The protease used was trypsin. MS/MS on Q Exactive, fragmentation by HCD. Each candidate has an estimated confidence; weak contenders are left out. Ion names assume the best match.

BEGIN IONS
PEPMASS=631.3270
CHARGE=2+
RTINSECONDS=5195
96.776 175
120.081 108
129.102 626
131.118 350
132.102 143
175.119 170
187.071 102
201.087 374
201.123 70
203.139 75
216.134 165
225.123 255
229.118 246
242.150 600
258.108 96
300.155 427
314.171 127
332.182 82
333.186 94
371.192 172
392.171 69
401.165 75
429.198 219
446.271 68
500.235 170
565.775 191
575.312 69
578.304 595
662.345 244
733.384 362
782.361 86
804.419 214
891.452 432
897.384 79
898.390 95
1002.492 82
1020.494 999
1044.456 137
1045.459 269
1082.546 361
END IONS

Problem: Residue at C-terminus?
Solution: Arginine, i.e. R.

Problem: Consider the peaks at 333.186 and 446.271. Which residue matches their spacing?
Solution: Subtraction gives 113.085, which matches the residue mass of leucine or isoleucine (L/I) (113.084).

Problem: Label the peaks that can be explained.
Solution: 175.119 (y1+); 225.123 (b2-NH3+); 242.150 (b2+); 258.108 (QE internal); 314.171 (ELA internal); 333.186 (y3+); 371.192 (b3+); 446.271 (y4+); 565.775 (y11-H2O++); 575.312 (y5+); 662.345 (y6+); 733.384 (y7+); 804.419 (y8+); 891.452 (y9+); 1002.492 (y10-H2O+); 1020.494 (y10+)

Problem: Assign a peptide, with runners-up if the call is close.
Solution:
  LQESAASELASR: 90%

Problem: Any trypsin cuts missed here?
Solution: Count: 0.

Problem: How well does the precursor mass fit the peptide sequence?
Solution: Error in ppm: +6.7 (calculated m/z 631.3228).

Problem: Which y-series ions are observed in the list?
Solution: y1, y3, y4, y5, y6, y7, y8, y9 and y10.